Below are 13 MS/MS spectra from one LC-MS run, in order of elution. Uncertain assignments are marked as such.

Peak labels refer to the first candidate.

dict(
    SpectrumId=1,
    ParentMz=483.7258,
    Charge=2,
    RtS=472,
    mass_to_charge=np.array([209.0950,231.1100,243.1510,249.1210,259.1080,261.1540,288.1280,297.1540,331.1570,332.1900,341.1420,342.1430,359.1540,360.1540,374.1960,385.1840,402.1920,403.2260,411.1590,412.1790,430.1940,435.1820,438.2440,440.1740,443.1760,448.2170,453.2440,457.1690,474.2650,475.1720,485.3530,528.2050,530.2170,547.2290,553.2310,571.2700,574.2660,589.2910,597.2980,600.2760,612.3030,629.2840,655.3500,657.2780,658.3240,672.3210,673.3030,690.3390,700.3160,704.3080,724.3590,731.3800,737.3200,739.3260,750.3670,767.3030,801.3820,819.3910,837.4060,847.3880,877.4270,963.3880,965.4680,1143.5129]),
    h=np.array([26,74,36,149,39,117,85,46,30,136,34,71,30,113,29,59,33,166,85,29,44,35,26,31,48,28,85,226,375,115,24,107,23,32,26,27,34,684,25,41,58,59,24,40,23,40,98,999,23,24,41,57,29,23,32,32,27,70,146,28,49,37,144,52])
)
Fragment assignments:
- 261.1540: y2 +NK
- 332.1900: y3 +A
- 403.2260: y4 +A
- 474.2650: y5 +A
- 589.2910: y6 +D
- 690.3390: y7 +T
- 837.4060: y8 +F
- 672.3210: y7-H2O
- 819.3910: y8-H2O
- 259.1080: b2-H2O
- 360.1540: b3-H2O
- 249.1210: a2
- 359.1540: int TDAA
- 435.1820: int FTDA
Peptide: EFTDAAANK, 0.99
Chemical formula: C41H63N11O16 | Theoretical neutral mass: 965.4454 Da | Peptide ends: one end was not made by the enzyme | Stretches of unproven order: N8-K9

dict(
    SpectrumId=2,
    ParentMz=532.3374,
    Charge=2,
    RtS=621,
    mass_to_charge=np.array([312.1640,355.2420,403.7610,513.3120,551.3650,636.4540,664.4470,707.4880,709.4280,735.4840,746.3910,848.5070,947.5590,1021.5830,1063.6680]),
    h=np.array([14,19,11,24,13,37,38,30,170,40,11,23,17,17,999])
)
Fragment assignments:
- 513.3120: y5
- 709.4280: y7 +PV
- 355.2420: b3 +VVR
- 551.3650: b5 +PV
- 664.4470: b6 +I
- 735.4840: b7 +A
- 312.1640: y3-NH3
- 848.5070: y8-NH3
- 636.4540: a6
- 707.4880: a7
- 1063.6680: precursor
Peptide: VVRPVIAPGR, 0.90
Chemical formula: C48H86N16O11 | Theoretical neutral mass: 1062.6662 Da | Protein's organism: Caulobacter vibrioides | Peptide ends: one end was not made by the enzyme | Stretches of unproven order: V1-R3, P4-V5, P8-R10

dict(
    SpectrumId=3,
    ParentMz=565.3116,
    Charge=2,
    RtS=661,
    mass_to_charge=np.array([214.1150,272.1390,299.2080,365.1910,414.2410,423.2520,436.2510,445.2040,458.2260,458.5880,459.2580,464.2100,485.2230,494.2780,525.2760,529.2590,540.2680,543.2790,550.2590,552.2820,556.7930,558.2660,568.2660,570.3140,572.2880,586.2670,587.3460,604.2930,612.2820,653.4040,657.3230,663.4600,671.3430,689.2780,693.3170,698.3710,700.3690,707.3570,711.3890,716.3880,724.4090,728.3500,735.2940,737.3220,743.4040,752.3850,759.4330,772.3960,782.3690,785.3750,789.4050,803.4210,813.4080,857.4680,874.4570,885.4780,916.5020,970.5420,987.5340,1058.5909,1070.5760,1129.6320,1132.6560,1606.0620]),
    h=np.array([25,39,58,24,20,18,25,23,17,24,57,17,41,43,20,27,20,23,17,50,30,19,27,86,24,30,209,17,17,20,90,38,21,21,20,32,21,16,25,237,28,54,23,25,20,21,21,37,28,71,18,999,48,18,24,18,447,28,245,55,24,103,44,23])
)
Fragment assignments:
- 587.3460: y5
- 716.3880: y6 +E
- 803.4210: y7 +S
- 916.5020: y8 +L
- 987.5340: y9 +A
- 494.2780: y9(2+)
- 1058.5909: y10 +A
- 214.1150: b3 +AAA
- 414.2410: b5 +LS
- 543.2790: b6 +E
- 671.3430: b7 +Q
- 570.3140: y5-NH3
- 698.3710: y6-H2O
- 525.2760: b6-H2O
- 782.3690: b8-NH3
- 556.7930: precursor-NH3(2+)
Peptide: AAALSEQQLAK, 0.99
Chemical formula: C48H84N14O17 | Theoretical neutral mass: 1128.6139 Da | Peptide ends: one end was not made by the enzyme | Stretches of unproven order: Q8-K11

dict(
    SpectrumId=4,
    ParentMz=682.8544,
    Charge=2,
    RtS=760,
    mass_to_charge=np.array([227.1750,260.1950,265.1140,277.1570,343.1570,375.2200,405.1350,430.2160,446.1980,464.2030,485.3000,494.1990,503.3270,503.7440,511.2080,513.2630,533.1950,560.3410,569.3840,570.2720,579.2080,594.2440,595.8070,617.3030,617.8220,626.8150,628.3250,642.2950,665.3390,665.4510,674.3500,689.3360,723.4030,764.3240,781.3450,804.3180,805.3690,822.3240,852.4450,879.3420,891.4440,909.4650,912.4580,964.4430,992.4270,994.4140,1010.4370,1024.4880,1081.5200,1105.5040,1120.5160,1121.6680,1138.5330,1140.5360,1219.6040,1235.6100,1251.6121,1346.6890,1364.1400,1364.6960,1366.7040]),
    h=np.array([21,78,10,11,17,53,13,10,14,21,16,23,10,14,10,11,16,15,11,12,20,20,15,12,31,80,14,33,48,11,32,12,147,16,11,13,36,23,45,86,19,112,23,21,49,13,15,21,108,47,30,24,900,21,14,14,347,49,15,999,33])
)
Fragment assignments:
- 260.1950: y2 +LK
- 375.2200: y3 +D
- 503.3270: y4 +K
- 560.3410: y5 +G
- 723.4030: y6 +Y
- 852.4450: y7 +E
- 909.4650: y8 +G
- 1024.4880: y9 +D
- 1081.5200: y10 +G
- 1138.5330: y11 +G
- 1251.6121: y12 +L
- 227.1750: b2 +LL
- 513.2630: b6
- 805.3690: b8 +EY
- 1105.5040: b11 +GKD
- 485.3000: y4-H2O
- 891.4440: y8-H2O
- 503.7440: y9-H2O(2+)
- 1120.5160: y11-H2O
- 617.3030: y12-H2O(2+)
- 674.3500: precursor-NH3(2+)
- 1364.6960: precursor
- 343.1570: int LGGD
Peptide: LLGGDGEYGKDLK, 0.75; alternatively other, 0.25

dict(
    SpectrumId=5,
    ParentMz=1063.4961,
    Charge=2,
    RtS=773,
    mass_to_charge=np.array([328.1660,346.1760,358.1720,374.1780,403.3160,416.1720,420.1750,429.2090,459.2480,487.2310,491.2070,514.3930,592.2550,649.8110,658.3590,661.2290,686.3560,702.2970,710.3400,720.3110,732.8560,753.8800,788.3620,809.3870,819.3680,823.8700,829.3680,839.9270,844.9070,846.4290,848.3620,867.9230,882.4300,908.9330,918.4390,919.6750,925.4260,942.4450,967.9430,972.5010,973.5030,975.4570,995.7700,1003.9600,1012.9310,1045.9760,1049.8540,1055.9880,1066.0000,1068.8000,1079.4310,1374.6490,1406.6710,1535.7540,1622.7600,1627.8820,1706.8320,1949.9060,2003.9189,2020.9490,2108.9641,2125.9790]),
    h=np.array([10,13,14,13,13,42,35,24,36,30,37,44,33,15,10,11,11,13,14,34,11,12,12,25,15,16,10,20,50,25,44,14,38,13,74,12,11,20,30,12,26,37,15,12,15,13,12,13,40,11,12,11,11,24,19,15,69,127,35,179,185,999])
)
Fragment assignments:
- 420.1750: y5
- 491.2070: y6 +A
- 592.2550: y7 +T
- 720.3110: y8 +Q
- 848.3620: y9 +Q
- 374.1780: b3 +LME
- 686.3560: b6 +IAQ
- 1406.6710: b12
- 1706.8320: b15 +QTA
- 882.4300: b16(2+) +G
- 1949.9060: b18 +AD
- 975.4570: b18(2+)
- 2020.9490: b19 +A
- 702.2970: y8-H2O
- 867.9230: y17-H2O(2+)
- 809.3870: b14-H2O(2+)
- 844.9070: b15-H2O(2+)
- 908.9330: b17-H2O(2+)
- 2003.9189: b19-NH3
- 346.1760: a3
- 658.3590: a6
- 2125.9790: precursor
- 358.1720: int QQT
- 429.2090: int QQTA
Peptide: LMEIAQQQHAQQQTAGADAS, 0.99
Chemical formula: C86H140N28O33S | Theoretical neutral mass: 2124.9858 Da | Peptide ends: one end was not made by the enzyme | Stretches of unproven order: L1-E3, I4-Q6, Q7-Q11, A17-D18

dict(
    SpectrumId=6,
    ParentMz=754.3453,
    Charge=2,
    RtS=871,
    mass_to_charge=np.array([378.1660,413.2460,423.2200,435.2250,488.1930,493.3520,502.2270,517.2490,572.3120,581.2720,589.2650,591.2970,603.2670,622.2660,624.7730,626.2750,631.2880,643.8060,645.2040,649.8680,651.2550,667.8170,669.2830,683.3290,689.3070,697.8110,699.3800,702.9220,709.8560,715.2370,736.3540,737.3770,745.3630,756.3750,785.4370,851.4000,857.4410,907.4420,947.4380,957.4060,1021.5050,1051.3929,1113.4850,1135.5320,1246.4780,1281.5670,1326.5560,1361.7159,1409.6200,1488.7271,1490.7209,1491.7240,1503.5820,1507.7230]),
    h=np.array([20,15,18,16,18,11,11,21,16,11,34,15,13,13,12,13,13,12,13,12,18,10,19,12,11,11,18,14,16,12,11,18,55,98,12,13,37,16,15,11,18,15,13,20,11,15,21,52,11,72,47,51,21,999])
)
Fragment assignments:
- 857.4410: y7
- 1135.5320: y9 +DY
- 488.1930: b4
- 651.2550: b5 +Y
- 1113.4850: b9
- 622.2660: b10-NH3(2+)
Peptide: DKEDYTPYTFTK, 0.50; alternatively other, 0.50

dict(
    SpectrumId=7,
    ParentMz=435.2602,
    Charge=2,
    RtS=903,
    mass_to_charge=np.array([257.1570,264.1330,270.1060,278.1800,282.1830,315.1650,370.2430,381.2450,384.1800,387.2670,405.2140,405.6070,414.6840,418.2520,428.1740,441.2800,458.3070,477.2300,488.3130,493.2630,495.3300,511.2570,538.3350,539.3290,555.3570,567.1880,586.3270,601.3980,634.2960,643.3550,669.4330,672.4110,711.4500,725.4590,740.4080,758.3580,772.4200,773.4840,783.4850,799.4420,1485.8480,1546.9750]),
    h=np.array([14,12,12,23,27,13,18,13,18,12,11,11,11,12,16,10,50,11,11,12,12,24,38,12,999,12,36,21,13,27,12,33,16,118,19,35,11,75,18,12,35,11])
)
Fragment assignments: nothing assigned
Peptide: no confident match

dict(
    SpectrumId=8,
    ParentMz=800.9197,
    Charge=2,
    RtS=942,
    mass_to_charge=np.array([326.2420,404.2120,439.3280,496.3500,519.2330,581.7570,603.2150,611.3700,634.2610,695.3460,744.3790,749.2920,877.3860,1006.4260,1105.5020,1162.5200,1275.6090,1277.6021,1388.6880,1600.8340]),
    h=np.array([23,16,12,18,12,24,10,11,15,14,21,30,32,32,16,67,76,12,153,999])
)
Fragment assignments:
- 404.2120: y3 +EQK
- 519.2330: y4 +D
- 634.2610: y5 +D
- 749.2920: y6 +D
- 877.3860: y7 +K
- 1006.4260: y8 +E
- 1105.5020: y9 +V
- 1162.5200: y10 +G
- 581.7570: y10(2+)
- 1275.6090: y11 +L
- 1388.6880: y12 +L
- 744.3790: y13(2+) +V
- 326.2420: b3 +LVL
- 439.3280: b4 +L
- 496.3500: b5 +G
- 1600.8340: precursor
Peptide: LVLLGVEKDDDEQK, 0.99
Chemical formula: C69H117N17O26 | Theoretical neutral mass: 1599.8356 Da | Peptide ends: one end was not made by the enzyme | Stretches of unproven order: E12-K14

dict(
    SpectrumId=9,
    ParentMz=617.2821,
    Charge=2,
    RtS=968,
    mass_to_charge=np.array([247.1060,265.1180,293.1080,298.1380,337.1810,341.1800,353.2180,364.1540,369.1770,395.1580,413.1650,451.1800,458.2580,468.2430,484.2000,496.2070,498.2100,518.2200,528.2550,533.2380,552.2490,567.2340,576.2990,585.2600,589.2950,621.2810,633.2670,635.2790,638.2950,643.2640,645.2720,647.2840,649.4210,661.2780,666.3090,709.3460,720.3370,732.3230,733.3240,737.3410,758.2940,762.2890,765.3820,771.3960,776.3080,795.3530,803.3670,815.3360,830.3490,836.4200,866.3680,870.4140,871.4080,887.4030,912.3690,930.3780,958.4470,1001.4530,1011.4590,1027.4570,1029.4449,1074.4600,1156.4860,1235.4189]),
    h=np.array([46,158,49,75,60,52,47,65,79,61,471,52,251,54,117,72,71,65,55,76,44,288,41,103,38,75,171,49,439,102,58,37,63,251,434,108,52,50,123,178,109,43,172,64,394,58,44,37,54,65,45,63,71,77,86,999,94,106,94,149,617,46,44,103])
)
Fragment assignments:
- 458.2580: y5
- 870.4140: y9
- 293.1080: b2 +EY
- 661.2780: b6
- 776.3080: b7 +D
- 930.3780: b9 +PG
- 1029.4449: b10 +V
- 643.2640: b6-H2O
- 758.2940: b7-H2O
- 912.3690: b9-H2O
- 265.1180: a2
- 1001.4530: a10
- 298.1380: int PAE
- 353.2180: int PGVV
- 369.1770: int APAE
- 413.1650: int PAED
- 567.2340: int PAEDPG
Peptide: EYAPAEDPGVVS, 0.99
Chemical formula: C54H80N12O21 | Theoretical neutral mass: 1232.5561 Da | Peptide ends: one end was not made by the enzyme | Stretches of unproven order: E1-Y2, P4-E6, P8-G9, V11-S12

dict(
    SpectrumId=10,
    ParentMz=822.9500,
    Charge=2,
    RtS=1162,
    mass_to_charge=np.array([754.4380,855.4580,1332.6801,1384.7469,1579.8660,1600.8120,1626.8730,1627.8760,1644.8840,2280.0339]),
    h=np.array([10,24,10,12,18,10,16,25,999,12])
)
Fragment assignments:
- 855.4580: b7
- 1384.7469: b12
Peptide: ILRDEEVPALFTNK, 0.60; alternatively other, 0.40

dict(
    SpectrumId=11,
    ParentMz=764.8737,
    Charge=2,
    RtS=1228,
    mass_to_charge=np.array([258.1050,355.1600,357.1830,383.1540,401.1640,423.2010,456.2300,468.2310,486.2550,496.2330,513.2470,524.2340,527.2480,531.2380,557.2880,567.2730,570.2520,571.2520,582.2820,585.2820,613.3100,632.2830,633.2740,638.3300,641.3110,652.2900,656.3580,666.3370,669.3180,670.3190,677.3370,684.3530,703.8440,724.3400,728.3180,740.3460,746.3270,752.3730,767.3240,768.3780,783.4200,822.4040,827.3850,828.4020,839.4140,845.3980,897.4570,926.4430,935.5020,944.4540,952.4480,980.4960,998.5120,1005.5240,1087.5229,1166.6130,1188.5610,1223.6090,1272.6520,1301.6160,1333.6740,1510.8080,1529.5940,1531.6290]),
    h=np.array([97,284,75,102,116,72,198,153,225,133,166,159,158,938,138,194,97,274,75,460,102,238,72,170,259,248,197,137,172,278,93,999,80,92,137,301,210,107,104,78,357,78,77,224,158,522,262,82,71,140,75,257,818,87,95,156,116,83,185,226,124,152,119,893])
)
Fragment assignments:
- 531.2380: y6
- 632.2830: y7 +T
- 746.3270: y8 +N
- 845.3980: y9 +V
- 944.4540: y10 +V
- 401.1640: b4
- 585.2820: b6 +LA
- 684.3530: b7 +V
- 783.4200: b8 +V
- 897.4570: b9 +N
- 998.5120: b10 +T
- 1166.6130: b12 +PA
- 1223.6090: b13 +G
- 728.3180: y8-H2O
- 827.3850: y9-H2O
- 926.4430: y10-H2O
- 383.1540: b4-H2O
- 496.2330: b5-H2O
- 567.2730: b6-H2O
- 666.3370: b7-H2O
- 980.4960: b10-H2O
- 557.2880: a6
- 656.3580: a7
- 258.1050: int AGE
- 355.1600: int PAGE
Peptide: EVGDLAVVNTPAGEAS, 0.99
Chemical formula: C64H105N17O26 | Theoretical neutral mass: 1527.7417 Da | Peptide ends: one end was not made by the enzyme | Stretches of unproven order: E1-D4, L5-A6, P11-A12, E14-S16

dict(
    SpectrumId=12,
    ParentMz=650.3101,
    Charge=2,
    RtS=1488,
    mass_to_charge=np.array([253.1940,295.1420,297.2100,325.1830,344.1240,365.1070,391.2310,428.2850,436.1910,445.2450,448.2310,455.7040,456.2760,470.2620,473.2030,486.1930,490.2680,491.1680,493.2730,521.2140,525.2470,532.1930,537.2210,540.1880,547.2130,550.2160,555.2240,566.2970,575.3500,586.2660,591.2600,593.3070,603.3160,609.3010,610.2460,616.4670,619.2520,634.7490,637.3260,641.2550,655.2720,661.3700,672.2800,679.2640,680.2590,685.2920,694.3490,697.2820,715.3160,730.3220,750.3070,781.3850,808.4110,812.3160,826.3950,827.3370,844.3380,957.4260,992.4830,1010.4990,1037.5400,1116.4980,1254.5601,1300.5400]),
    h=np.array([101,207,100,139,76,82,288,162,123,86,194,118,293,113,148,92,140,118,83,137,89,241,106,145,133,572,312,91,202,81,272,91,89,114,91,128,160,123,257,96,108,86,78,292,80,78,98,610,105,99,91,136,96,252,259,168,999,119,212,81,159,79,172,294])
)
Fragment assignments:
- 550.2160: y6
- 697.2820: y7 +F
- 844.3380: y8 +F
- 957.4260: y9 +I
- 456.2760: b5
- 532.1930: y6-H2O
- 679.2640: y7-H2O
- 680.2590: y7-NH3
- 827.3370: y8-NH3
- 325.1830: b4-H2O
- 428.2850: a5
Peptide: AITGIFFGSDTGN, 0.75; alternatively other, 0.25

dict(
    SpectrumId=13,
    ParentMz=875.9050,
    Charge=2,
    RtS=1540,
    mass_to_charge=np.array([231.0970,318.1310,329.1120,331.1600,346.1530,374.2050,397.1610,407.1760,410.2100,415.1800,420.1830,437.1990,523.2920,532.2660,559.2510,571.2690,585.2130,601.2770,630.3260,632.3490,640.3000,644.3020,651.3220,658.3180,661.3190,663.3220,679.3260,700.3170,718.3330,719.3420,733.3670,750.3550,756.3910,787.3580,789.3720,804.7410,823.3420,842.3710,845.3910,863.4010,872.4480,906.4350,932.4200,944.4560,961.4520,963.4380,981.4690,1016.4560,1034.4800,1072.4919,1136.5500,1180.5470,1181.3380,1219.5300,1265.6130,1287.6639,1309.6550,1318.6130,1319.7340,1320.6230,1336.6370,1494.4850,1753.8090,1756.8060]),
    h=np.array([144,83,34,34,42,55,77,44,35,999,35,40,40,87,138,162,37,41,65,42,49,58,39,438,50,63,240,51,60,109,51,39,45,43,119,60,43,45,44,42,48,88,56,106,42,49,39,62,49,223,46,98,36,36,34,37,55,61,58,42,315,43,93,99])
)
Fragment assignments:
- 231.0970: y2 +PD
- 318.1310: y3 +S
- 415.1800: y4 +P
- 571.2690: y6 +GV
- 718.3330: y7 +F
- 789.3720: y8 +A
- 1072.4919: y11 +PDA
- 437.1990: b4
- 679.3260: b6 +LE
- 1180.5470: b11
- 1336.6370: b13 +GV
- 661.3190: b6-H2O
- 1318.6130: b13-H2O
- 559.2510: int PDAAFG
Peptide: TTFSLEPDAAFGVPSPD, 0.99
Chemical formula: C79H115N17O28 | Theoretical neutral mass: 1749.8097 Da | Peptide ends: one end was not made by the enzyme | Stretches of unproven order: T1-S4, L5-E6, P7-A9, G12-V13, P16-D17

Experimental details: The proteins were cleaved with trypsin. The instrument used was timsTOF Pro.